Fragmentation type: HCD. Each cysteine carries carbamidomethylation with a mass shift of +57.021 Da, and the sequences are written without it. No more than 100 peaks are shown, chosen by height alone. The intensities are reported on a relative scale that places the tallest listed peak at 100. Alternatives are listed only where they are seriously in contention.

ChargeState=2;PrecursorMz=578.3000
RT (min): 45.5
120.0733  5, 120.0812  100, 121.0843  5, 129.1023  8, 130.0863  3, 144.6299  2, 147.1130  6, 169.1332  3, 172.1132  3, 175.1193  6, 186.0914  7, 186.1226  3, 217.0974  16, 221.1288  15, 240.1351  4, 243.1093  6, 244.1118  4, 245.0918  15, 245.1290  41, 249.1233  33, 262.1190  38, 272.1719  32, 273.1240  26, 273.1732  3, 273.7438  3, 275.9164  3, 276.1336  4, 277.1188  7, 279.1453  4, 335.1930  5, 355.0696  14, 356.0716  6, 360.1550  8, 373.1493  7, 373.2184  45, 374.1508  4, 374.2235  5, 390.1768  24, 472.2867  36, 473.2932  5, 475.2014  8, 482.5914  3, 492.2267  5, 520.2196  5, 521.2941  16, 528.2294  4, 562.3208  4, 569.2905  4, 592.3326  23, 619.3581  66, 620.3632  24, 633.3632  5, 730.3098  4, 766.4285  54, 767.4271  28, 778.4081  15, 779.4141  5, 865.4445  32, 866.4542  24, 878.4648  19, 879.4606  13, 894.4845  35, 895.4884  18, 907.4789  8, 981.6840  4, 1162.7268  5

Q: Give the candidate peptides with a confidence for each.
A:
1) FNQFFVTPR 0.99

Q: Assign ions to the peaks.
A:
| m/z | ion |
|---|---|
| 175.1193 | y1 |
| 272.1719 | y2 |
| 373.2184 | y3 |
| 472.2867 | y4 |
| 619.3581 | y5 |
| 766.4285 | y6 |
| 894.4845 | y7 |
| 262.1190 | b2 |
| 390.1768 | b3 |
| 245.0918 | b2-NH3 |
| 373.1493 | b3-NH3 |
| 520.2196 | b4-NH3 |
| 569.2905 | precursor-H2O++ |
| 243.1093 | int(NQ) |
| 276.1336 | int(QF) |
| 120.0812 | imm. F |
| 121.0843 | imm. F M+1 |
| 273.1732 | y2 M+1 |
| 374.1508 | b3-NH3 M+1 |
| 374.2235 | y3 M+1 |
| 473.2932 | y4 M+1 |
| 620.3632 | y5 M+1 |
| 767.4271 | y6 M+1 |
| 895.4884 | y7 M+1 |

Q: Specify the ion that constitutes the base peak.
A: m/z 120.0812 is imm. F: the immonium ion of phenylalanine.